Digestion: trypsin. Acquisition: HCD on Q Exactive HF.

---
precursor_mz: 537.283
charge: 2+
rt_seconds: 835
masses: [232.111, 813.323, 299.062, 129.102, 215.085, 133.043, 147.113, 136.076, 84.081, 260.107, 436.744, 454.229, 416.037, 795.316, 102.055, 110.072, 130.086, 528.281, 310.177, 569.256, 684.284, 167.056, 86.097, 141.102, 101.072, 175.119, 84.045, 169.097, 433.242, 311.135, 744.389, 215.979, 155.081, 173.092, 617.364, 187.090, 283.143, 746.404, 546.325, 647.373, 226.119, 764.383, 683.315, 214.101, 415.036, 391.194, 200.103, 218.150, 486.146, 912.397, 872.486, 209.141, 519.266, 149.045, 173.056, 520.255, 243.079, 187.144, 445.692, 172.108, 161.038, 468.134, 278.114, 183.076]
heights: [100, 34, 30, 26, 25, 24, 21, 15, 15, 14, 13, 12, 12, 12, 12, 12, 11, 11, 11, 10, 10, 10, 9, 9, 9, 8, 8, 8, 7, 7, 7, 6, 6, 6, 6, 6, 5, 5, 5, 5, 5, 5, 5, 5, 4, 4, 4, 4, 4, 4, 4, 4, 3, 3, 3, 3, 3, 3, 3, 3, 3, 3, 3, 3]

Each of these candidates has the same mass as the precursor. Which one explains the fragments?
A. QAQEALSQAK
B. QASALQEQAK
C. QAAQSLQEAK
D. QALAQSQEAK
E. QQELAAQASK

Option: A; peptide: QAQEALSQAK. Matched b and y ions stand at 7 for A, 3 for B, 3 for C, 3 for D and 2 for E.

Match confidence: 0.99
Peak labels:
y1: 147.113
y2: 218.150
y4: 433.242
y5: 546.325
y6: 617.364
y7: 746.404
b2: 200.103
y1-H2O: 129.102
y1-NH3: 130.086
b2-NH3: 183.076
b3-NH3: 311.135
a1: 101.072
a2: 172.108
precursor-H2O^2: 528.281
imm E-H2O: 84.045
imm K-NH3: 84.081
imm L/I: 86.097
imm E: 102.055
Probable second peptide in the scan: C(cam)VEDDGSYK, charge 2, m/z 536.72; its peaks: b2 260.107, y2 310.177, y4 454.229, y5 569.256, y6 684.284, y7 813.323, y8 912.397